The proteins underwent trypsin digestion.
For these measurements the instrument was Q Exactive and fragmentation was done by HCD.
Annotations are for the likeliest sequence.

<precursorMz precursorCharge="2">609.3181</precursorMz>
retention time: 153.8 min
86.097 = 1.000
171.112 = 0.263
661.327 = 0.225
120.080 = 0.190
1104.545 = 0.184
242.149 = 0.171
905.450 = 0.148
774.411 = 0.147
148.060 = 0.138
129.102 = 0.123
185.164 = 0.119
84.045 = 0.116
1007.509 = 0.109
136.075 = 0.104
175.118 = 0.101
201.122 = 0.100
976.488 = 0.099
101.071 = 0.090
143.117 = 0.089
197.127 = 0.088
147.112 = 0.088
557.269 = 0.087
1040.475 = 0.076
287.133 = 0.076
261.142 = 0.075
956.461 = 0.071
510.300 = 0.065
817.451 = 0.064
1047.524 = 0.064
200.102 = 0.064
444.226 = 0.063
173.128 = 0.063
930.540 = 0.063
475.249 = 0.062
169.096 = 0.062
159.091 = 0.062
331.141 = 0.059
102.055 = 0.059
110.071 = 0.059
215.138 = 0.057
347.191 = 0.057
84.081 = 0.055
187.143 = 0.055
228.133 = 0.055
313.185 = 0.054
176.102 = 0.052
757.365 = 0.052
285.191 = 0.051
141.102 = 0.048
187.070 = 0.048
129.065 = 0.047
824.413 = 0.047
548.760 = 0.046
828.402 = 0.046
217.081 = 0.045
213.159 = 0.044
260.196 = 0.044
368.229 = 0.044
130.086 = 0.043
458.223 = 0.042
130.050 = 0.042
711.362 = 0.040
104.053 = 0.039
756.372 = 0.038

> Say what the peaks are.
| m/z | ion |
|---|---|
| 84.045 | imm. E-H2O |
| 84.081 | imm. K-NH3 |
| 86.097 | imm. L/I |
| 101.071 | imm. Q |
| 102.055 | imm. E |
| 104.053 | imm. M |
| 129.065 | internal GA |
| 129.102 | y1-H2O |
| 130.086 | y1-NH3 |
| 143.117 | a2 |
| 147.112 | y1 |
| 159.091 | imm. W |
| 171.112 | b2 |
| 200.102 | internal QA |
| 242.149 | b3 |
| 285.191 | a4 |
| 313.185 | b4 |
| 331.141 | internal GAAM |
| 347.191 | y3 |
| 444.226 | b5 |
| 458.223 | y4-NH3 |
| 475.249 | y4 |
| 661.327 | y5 |
| 774.411 | y6 |
| 905.450 | y7 |
| 976.488 | y8 |
| 1047.524 | y9 |
| 1104.545 | y10 |

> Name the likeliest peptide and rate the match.
IGAAMIWQAEK
Probability correct: 99%

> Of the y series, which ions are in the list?
y1, y3, y4, y5, y6, y7, y8, y9 and y10.

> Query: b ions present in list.
b2, b3, b4 and b5.

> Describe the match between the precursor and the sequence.
Error in ppm: -4.7 (calculated m/z 609.3210).

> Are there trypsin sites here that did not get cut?
No site was missed.